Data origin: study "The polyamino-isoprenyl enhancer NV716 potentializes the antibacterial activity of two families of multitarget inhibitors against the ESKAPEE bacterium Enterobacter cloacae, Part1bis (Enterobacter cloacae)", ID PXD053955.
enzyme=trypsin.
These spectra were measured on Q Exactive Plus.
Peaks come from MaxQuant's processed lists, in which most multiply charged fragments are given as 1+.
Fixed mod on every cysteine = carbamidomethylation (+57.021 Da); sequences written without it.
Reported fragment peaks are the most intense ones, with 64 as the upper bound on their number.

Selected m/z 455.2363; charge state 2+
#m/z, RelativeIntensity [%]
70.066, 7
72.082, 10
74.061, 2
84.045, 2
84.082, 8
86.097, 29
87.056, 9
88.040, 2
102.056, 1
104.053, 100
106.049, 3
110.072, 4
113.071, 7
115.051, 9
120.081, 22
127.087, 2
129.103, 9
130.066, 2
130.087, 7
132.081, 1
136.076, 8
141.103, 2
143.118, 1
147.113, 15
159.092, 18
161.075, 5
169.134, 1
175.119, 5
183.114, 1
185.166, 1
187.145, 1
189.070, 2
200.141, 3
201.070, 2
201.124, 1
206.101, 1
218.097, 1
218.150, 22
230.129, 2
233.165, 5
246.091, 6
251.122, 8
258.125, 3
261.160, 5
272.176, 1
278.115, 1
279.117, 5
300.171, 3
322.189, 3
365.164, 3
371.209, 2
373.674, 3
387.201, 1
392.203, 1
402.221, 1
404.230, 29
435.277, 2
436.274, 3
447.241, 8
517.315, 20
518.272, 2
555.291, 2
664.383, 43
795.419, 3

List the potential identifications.
* GGMFLWAK 0.99

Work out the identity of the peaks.
  147.11 y1+
  218.15 y2+
  404.23 y3+
  517.32 y4+
  664.38 y5+
  795.42 y6+
  115.05 b2+
  246.09 b3+
  129.10 y1-H2O+
  130.09 y1-NH3+
  200.14 y2-H2O+
  201.12 y2-NH3+
  387.20 y3-NH3+
  87.06 a2+
  218.10 a3+
  161.08 internal GM-CO
  189.07 internal GM
  230.13 internal WA-CO
  233.17 internal FL-CO
  251.12 internal MF-CO
  258.13 internal WA
  261.16 internal FL
  272.18 internal LW-CO
  279.12 internal MF
  300.17 internal LW
  371.21 internal LWA
  392.20 internal MFL
  447.24 internal FLW
  84.08 imm. K-NH3
  86.10 imm. L/I
  104.05 imm. M
  120.08 imm. F
  159.09 imm. W

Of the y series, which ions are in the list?
y1, y2, y3, y4, y5 and y6.

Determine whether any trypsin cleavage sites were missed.
Zero missed sites.

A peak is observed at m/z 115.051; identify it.
What appears at m/z 115.051 is b2+, namely the first 2 residues (GG), charge 1+.